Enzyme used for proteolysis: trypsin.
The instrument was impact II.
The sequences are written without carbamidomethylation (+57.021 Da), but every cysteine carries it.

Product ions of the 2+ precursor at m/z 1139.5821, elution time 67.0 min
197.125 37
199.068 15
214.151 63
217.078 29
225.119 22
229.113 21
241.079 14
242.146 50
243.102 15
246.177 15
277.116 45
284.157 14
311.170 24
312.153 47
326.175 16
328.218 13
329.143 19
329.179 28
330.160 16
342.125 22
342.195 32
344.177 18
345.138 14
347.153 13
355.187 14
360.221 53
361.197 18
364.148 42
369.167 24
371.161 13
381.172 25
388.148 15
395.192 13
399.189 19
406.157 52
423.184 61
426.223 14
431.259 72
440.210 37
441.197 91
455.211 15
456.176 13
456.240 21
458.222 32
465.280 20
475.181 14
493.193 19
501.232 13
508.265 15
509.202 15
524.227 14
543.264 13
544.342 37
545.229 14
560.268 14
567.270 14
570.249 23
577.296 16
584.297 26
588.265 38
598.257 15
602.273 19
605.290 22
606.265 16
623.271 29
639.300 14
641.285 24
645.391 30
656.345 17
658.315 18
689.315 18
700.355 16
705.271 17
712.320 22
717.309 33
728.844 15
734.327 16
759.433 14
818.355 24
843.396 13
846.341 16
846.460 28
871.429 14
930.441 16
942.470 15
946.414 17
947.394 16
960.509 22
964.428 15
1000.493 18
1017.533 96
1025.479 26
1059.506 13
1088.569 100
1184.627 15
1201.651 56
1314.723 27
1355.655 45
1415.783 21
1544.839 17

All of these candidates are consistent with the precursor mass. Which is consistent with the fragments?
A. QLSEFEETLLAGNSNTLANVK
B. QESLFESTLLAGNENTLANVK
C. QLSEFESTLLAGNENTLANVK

Option: A; peptide: QLSEFEETLLAGNSNTLANVK. Ion types: b and y; matched: 20 for A, 11 for B and 12 for C.

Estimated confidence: 99%
Fragment matches: {"225.119": "b(2)-NH3", "242.146": "b(2)", "246.177": "y(2)", "277.116": "internal EF", "311.170": "b(3)-H2O", "312.153": "b(3)-NH3", "329.179": "b(3)", "344.177": "internal ETL", "360.221": "y(3)", "364.148": "internal SEF", "388.148": "internal EFE-H2O", "406.157": "internal EFE", "431.259": "y(4)", "440.210": "b(4)-H2O", "441.197": "b(4)-NH3", "458.222": "b(4)", "493.193": "internal SEFE", "544.342": "y(5)", "577.296": "a(5)", "588.265": "b(5)-NH3", "605.290": "b(5)", "645.391": "y(6)", "717.309": "b(6)-NH3", "734.327": "b(6)", "759.433": "y(7)", "846.341": "b(7)-NH3", "846.460": "y(8)", "946.414": "b(8)-H2O", "947.394": "b(8)-NH3", "960.509": "y(9)", "964.428": "b(8)", "1000.493": "y(10)-NH3", "1017.533": "y(10)", "1059.506": "b(9)-H2O", "1088.569": "y(11)", "1184.627": "y(12)-NH3", "1201.651": "y(12)", "1314.723": "y(13)", "1415.783": "y(14)", "1544.839": "y(15)"}